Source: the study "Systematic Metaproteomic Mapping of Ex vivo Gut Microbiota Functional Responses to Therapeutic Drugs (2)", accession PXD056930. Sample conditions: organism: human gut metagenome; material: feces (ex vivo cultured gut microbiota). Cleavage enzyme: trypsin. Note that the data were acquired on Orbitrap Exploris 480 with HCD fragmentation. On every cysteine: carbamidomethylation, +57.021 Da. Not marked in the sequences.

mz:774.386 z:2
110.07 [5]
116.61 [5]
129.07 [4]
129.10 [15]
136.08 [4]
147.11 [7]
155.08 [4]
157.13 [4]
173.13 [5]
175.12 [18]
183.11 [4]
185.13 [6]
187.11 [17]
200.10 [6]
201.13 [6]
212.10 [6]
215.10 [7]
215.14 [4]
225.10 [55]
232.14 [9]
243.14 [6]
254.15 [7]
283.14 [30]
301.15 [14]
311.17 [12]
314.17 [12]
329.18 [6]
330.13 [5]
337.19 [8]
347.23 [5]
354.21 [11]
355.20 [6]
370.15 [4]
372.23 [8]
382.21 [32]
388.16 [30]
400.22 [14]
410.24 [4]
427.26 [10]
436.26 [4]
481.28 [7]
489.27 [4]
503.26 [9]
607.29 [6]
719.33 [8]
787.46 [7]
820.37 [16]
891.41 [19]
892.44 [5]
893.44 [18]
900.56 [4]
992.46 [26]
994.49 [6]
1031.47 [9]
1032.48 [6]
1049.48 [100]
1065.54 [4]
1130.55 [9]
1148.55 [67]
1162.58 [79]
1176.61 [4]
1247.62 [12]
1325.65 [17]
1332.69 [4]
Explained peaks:
175.12,y1+
503.26,y5+
719.33,y7+
820.37,y8+
891.41,y9+
992.46,y10+
1049.48,y11+
1148.55,y12+
1247.62,y13+
129.07,b2+
200.10,b3+
301.15,b4+
400.22,b5+
1031.47,y11-H2O+
1130.55,y12-H2O+
283.14,b4-H2O+
382.21,b5-H2O+
481.28,b6-H2O+
Possible peptides:
1. AGATVVGTATSEAGAER 99%
Calculated mass: 1546.7587 Da
Share of listed intensity explained: 46%
Backbone bonds with an ion: 11 of 16
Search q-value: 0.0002
Observed mass: 1546.757 Da
Order not fixed by the main ion series: A1-G2, S11-E12, A13-E16